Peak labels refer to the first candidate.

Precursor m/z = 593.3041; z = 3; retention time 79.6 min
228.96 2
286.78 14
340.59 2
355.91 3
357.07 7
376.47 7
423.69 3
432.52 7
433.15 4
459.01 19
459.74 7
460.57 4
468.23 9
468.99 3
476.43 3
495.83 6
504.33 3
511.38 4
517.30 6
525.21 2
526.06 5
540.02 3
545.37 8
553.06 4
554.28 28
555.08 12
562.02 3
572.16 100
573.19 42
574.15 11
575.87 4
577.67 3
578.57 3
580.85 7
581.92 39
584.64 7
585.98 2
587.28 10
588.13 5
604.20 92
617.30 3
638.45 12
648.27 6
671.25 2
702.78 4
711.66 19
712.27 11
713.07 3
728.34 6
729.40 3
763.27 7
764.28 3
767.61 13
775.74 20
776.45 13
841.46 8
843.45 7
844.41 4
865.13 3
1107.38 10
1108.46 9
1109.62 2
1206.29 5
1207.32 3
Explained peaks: 572.16: y5, 286.78: y5^2, 671.25: y6, 728.34: y7, 843.45: y8, 517.30: b3, 648.27: b4, 763.27: b5, 468.23: b7^2, 1107.38: b9, 604.20: b10^2, 554.28: b9^2 or y5-H2O, 587.28: parent-H2O^3, 573.19: y5 13C, 729.40: y7 13C, 764.28: b5 13C, 844.41: y8 13C, 1108.46: b9 13C
ID: [TMT6plex]-SSLMDTADGVPVNSR - secure
Modifications: a TMT 6/10/11-plex tag on the N-terminus; Chemical formula: C70[13C]4H125N20[15N]O27S; Theoretical neutral mass: 1776.8879 Da; Error: +1.4 ppm; Share of listed intensity explained: 53%; Source protein: Disco-interacting protein 2 homolog B (Dip2b, Q3UH60); Position in protein: 255-269; Taxon: Mus musculus; Precursor neutral mass: 1776.890 Da

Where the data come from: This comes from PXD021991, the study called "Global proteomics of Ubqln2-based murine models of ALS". The study covers Homo sapiens and Mus musculus. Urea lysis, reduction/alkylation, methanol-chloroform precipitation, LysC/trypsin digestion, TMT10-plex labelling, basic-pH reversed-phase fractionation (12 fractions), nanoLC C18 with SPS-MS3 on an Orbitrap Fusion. The sample: material: hippocampus; tmt channels: Ubqln2 knockout and wild type littermates mixed; method: TMT10-plex SPS-MS3, Orbitrap Fusion; fraction: 12. Protease used: trypsin. The experiment used CID for fragmentation. The fragment scans are low resolution (about ±0.5 m/z).